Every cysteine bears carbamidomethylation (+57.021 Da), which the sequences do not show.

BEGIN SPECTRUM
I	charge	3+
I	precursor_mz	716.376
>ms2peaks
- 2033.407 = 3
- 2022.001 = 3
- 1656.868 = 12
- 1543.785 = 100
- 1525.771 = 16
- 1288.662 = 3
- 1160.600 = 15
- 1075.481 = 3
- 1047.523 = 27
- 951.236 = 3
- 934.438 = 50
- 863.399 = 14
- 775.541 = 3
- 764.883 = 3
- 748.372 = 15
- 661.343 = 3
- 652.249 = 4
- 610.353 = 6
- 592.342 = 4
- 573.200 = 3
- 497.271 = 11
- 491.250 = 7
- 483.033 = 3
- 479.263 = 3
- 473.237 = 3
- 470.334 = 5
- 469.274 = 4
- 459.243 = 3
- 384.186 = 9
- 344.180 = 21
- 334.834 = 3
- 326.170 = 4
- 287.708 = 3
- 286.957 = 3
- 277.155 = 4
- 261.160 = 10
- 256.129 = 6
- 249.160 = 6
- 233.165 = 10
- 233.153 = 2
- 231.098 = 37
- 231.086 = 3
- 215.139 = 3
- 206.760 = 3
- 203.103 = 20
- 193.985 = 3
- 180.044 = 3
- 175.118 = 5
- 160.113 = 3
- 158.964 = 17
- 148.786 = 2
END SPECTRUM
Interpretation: TELFLPGTQLIADSTTFHR 0.99
PTMs: none | Explained intensity: 80% | Protein: Heme-copper oxidase subunit I (coxA1, A0A060HUC8) | Protein positions: 37-55 | Measured neutral mass: 2146.106 Da | Residues the ladder does not order: T1-E2, P6-T8, F17-H18
Peak assignments:
175.118,y1
203.103,a2
231.098,b2
233.165,LF-CO internal
256.129,PGT internal
261.160,LF internal
326.170,b3-H2O
344.180,b3
384.186,PGTQ internal
459.243,y3
473.237,b4-H2O
491.250,b4
497.271,PGTQL internal
610.353,PGTQLI internal
661.343,y5
748.372,y6
863.399,y7
934.438,y8
1047.523,y9
1160.600,y10
1288.662,y11
1525.771,y14-H2O
1543.785,y14
1656.868,y15

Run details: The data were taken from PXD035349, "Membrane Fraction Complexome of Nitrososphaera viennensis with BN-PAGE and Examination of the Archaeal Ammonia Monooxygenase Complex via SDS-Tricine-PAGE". Organism: Nitrososphaera viennensis EN76. Conditions of this sample: strain: EN76; material: membrane fraction; medium: freshwater medium with ammonium chloride and pyruvate; setting: continuous bioreactor culture; extract: n-dodecyl-beta-D-maltoside solubilised membrane proteins, gel bands. Digestion: trypsin. What were the spectra measured on? Q Exactive HF. The peak lists were processed by MaxQuant, which moves fragments of known charge to their 1+ m/z.